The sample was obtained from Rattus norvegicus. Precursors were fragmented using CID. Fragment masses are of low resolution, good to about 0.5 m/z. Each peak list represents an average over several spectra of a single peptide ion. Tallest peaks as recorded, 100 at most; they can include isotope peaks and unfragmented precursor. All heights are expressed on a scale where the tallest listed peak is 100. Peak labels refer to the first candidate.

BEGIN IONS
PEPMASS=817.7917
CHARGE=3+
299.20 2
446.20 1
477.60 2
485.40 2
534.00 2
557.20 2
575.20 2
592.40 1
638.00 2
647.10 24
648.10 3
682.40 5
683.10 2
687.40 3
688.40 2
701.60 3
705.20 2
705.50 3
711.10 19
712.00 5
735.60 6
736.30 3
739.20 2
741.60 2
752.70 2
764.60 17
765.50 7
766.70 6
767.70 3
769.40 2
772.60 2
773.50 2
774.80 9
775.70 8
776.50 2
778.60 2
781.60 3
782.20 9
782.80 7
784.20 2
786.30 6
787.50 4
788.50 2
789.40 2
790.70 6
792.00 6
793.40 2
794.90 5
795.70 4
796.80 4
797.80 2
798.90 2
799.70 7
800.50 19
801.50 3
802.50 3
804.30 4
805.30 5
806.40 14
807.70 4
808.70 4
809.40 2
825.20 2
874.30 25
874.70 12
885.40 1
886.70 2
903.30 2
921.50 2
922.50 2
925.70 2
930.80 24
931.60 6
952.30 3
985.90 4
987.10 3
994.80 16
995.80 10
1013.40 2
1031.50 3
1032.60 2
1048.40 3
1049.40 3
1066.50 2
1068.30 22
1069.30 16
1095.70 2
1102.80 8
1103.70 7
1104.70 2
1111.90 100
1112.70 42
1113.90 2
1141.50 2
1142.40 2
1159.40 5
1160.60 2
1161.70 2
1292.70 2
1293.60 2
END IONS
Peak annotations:
ion	m/z
b5-NH3	575.20
y11++	647.10
y12++	682.40
b6-H2O	687.40
b6-H2O iso1	688.40
b6	705.50
y13++	711.10
y14++	774.80
b7	804.30
y16++	874.30
y17++	930.80
y18++	994.80
y19++	1068.30
y20++	1111.90
y11	1292.70
y11 iso1	1293.60
Interpretation: TQSFQLVVQGAPELKPNEIKPK
Estimated probability: 99%
Competing matches: none found
Modifications: none; Chemical formula: C111H183N29O33; Theoretical neutral mass: 2450.3533 Da; Explained intensity: 41%; Cleavages seen: 10 of 21; Species: Rattus norvegicus